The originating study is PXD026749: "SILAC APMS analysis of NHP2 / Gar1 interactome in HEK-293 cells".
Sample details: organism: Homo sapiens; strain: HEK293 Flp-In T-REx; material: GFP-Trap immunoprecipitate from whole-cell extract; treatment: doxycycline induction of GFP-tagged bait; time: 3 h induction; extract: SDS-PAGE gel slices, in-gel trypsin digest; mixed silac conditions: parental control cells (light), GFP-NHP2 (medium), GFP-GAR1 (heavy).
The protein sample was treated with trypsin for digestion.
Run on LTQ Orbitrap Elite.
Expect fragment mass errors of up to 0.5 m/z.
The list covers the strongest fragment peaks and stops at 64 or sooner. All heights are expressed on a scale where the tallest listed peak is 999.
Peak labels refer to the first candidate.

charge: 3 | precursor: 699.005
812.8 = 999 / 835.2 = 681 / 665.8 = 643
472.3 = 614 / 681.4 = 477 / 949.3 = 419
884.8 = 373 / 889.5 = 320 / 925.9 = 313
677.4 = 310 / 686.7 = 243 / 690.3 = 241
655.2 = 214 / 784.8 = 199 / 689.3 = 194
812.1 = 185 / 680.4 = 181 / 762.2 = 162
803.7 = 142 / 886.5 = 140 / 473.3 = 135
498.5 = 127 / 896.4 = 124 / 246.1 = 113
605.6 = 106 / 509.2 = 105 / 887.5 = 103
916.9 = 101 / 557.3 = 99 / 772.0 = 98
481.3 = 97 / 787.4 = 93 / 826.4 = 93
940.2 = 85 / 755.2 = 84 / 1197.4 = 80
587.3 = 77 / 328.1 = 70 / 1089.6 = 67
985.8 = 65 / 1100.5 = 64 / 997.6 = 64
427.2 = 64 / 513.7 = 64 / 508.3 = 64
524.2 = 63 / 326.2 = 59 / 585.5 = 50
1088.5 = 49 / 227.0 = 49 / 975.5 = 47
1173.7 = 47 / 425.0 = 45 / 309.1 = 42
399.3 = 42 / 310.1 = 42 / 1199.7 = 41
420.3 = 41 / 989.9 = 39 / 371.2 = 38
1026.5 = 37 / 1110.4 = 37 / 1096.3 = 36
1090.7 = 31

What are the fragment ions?
246.1: y2 +VK, 472.3: y4 +PE, 587.3: y5 +D, 420.3: y7^2+ +HD, 896.4: y8 +G, 498.5: y9^2+ +V, 1110.4: y10 +D, 605.6: y11^2+ +V, 655.2: y12^2+ +V, 784.8: y14^2+ +C[Carbamidomethyl]V, 835.2: y15^2+ +T, 557.3: y15^3+, 884.8: y16^2+ +V, 949.3: y17^2+ +E, 997.6: y18^2+ +P, 328.1: b3 +TPE, 427.2: b4 +V, 787.4: b7 +TC[Carbamidomethyl]V, 886.5: b8 +V, 1100.5: b10 +VD, 1199.7: b11 +V, 755.2: b14^2+ +GHD, 812.8: b15^2+ +D, 925.9: b17^2+ +PE, 399.3: a4, 826.4: y15-NH3^2+ or y15-H2O^2+, 473.3: y4 M+1

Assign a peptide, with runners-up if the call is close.
TPEVTC[Carbamidomethyl]VVVDVGHDDPEVK, probability 99%